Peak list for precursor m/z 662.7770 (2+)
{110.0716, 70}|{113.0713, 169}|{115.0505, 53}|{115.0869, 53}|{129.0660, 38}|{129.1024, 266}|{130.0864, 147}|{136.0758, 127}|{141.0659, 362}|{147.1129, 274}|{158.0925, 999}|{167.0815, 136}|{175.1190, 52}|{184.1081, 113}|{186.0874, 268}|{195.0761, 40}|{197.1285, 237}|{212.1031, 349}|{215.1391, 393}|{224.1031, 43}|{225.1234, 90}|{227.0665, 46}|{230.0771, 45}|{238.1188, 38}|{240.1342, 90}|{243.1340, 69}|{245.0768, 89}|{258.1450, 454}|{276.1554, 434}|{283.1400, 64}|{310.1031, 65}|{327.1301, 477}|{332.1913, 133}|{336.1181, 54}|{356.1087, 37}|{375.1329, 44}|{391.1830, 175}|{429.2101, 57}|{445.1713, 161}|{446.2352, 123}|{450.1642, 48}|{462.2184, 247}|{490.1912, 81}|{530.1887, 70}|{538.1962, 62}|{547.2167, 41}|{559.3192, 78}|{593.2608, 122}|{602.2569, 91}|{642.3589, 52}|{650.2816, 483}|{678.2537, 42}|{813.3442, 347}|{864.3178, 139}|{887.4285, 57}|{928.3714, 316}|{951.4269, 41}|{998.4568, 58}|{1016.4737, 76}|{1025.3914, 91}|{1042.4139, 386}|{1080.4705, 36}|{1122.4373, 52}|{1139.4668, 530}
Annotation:
| m/z | ion |
|---|---|
| 129.10 | y1-H2O |
| 130.09 | y1-NH3 |
| 136.08 | Y immonium |
| 147.11 | y1 |
| 158.09 | a2 |
| 184.11 | internal PN-CO |
| 186.09 | b2 |
| 212.10 | internal PN |
| 227.07 | internal DE-H2O |
| 230.08 | internal ND |
| 245.08 | internal DE |
| 258.15 | y2-H2O |
| 276.16 | y2 |
| 283.14 | b3 |
| 327.13 | internal PND |
| 336.12 | internal DYG |
| 375.13 | internal GMAD |
| 391.18 | y3 |
| 450.16 | internal NDYG |
| 462.22 | y4 |
| 490.19 | internal PNDY |
| 547.22 | internal PNDYG |
| 593.26 | y5 |
| 650.28 | y6 |
| 678.25 | internal PNDYGM |
| 813.34 | y7 |
| 928.37 | y8 |
| 1025.39 | y9-NH3 |
| 1042.41 | y9 |
| 1122.44 | y10-NH3 |
| 1139.47 | y10 |
Sequence: NAPNDYGMADEK (99%)
Mods: none | Elemental formula: C54H81N15O22S | Theoretical neutral mass: 1323.5401 Da | Error: -0.5 ppm | Explained intensity: 69% | Backbone bonds with an ion: 10 of 11

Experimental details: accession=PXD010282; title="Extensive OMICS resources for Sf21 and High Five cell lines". Organisms in this study: Spodoptera frugiperda and Trichoplusia ni. Experimental condition: strain: Sf21; material: cells; extract: tryptic peptides, high pH reversed-phase prefractionated; method: MaxQuant Andromeda peak list, HCD FTMS. The sample was digested using trypsin. Where isotope peaks gave a fragment's charge, it was converted to its singly charged m/z.